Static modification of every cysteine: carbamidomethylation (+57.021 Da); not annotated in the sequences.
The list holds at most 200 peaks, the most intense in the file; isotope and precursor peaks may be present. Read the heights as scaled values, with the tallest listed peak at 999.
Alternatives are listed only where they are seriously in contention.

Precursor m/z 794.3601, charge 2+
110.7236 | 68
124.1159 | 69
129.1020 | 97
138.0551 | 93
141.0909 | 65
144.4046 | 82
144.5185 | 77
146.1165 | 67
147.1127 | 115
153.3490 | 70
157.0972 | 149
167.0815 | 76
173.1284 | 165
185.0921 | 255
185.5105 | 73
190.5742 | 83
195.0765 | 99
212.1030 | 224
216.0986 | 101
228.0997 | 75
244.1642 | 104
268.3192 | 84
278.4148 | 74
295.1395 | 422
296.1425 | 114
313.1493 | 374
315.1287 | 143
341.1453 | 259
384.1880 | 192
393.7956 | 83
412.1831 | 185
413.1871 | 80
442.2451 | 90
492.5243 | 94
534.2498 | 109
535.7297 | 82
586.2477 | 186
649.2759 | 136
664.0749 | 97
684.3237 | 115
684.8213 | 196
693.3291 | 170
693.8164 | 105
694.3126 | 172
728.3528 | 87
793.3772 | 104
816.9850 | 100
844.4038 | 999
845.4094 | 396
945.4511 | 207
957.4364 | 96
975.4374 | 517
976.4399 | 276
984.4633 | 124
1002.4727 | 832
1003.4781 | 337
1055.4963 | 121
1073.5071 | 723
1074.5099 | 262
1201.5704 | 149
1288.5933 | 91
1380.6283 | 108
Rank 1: DSPSQAGTPEAESSPK
Estimated probability: 0.99
PTMs: none; Calculated mass: 1586.7060 Da; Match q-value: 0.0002; Protein match: PTPRF interacting protein alpha 1 (PPFIA1, A0A671XTI8); Organism: Sparus aurata; Precursor neutral mass: 1586.706 Da
Interpreted peaks: 844.4038 y8; 1002.4727 y10; 1073.5071 y11; 295.1395 PSQ-18 internal; 845.4094 y8 13C; 313.1493 PSQ internal; 1003.4781 y10 13C; 1074.5099 y11 13C; 185.0921 SP internal; 945.4511 y9; 684.8213 y14-17^2; 384.1880 PSQA internal; 586.2477 b6; 693.3291 y14^2; 157.0972 SP-28 internal; 1201.5704 y12; 984.4633 y10-18; 1055.4963 y11-18; 684.3237 y14-18^2; 147.1127 y1; 296.1425 PSQ-18 internal 13C; 244.1642 y2; 216.0986 SQ internal; 129.1020 y1-18; 1288.5933 y13; 167.0815 SP-18 internal

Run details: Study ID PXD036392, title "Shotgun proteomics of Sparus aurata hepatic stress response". Source species: Sparus aurata. The sample: material: liver; trial: net handling; time: 45 days. Cleaved with trypsin. These spectra were measured on Q Exactive.